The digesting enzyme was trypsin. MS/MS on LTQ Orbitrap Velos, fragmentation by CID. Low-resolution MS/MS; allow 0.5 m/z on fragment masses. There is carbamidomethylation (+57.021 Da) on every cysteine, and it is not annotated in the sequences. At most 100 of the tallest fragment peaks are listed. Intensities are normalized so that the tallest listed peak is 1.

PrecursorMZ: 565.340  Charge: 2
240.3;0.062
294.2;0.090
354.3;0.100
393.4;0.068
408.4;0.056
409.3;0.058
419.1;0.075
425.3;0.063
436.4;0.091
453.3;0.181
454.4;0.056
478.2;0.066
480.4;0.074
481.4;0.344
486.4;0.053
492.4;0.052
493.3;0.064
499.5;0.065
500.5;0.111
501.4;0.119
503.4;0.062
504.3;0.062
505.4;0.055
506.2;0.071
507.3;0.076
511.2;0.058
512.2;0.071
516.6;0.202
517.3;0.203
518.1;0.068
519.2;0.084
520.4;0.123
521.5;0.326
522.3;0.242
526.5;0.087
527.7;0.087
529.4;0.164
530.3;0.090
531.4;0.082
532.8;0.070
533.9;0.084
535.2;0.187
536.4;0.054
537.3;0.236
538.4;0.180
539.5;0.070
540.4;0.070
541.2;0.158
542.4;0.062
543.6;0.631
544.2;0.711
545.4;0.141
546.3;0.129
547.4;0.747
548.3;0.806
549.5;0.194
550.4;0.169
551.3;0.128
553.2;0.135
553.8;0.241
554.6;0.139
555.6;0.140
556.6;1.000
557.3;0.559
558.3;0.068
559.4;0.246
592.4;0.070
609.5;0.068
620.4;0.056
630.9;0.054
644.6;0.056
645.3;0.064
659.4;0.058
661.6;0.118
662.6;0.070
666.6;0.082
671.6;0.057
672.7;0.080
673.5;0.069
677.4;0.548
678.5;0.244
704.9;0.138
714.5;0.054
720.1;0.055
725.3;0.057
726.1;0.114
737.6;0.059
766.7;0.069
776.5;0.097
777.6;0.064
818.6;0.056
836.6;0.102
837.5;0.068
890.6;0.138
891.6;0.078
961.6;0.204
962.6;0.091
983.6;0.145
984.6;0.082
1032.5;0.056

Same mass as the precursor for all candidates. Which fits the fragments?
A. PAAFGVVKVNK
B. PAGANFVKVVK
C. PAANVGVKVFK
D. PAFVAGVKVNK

Answer: C, PAANVGVKVFK. Counting the matched b and y ions gives 10 for A, 9 for B, 20 for C and 10 for D.

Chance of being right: 99%
Interpreted peaks: 240.3 = b3+ | 294.2 = y2+ | 354.3 = b4+ | 393.4 = y3+ | 453.3 = b5+ | 454.4 = b5+ isotope | 481.4 = y9++ | 493.3 = b6-NH3+ | 503.4 = y4-H2O+ | 521.5 = y4+ | 556.6 = parent-H2O++ | 609.5 = b7+ | 620.4 = y5+ | 677.4 = y6+ | 678.5 = y6+ isotope | 737.6 = b8+ | 776.5 = y7+ | 818.6 = b9-H2O+ | 836.6 = b9+ | 837.5 = b9+ isotope | 890.6 = y8+ | 891.6 = y8+ isotope | 961.6 = y9+ | 962.6 = y9+ isotope | 983.6 = b10+ | 984.6 = b10+ isotope